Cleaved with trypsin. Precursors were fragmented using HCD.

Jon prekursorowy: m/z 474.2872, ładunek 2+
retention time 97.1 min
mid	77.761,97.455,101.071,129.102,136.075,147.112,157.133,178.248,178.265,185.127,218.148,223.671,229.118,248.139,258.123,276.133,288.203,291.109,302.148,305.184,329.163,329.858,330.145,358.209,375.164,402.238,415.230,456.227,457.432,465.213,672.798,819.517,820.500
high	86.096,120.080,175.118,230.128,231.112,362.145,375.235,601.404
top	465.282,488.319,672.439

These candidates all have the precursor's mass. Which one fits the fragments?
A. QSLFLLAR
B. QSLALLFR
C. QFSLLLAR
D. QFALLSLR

QFALLSLR, choice D. Ion matches (b and y): 2 for A, 2 for B, 4 for C and 8 for D.

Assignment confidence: confident
Peaks accounted for:
175.118	y1
288.203	y2
375.235	y3
488.319	y4
601.404	y5
672.439	y6
819.517	y7
276.133	b2
358.209	y3-NH3
258.123	b2-H2O
329.163	b3-H2O
330.145	b3-NH3
101.071	a1
248.139	a2
465.282	parent-H2O++
157.133	internal AL-CO
185.127	internal AL
86.096	immonium L/I
120.080	immonium F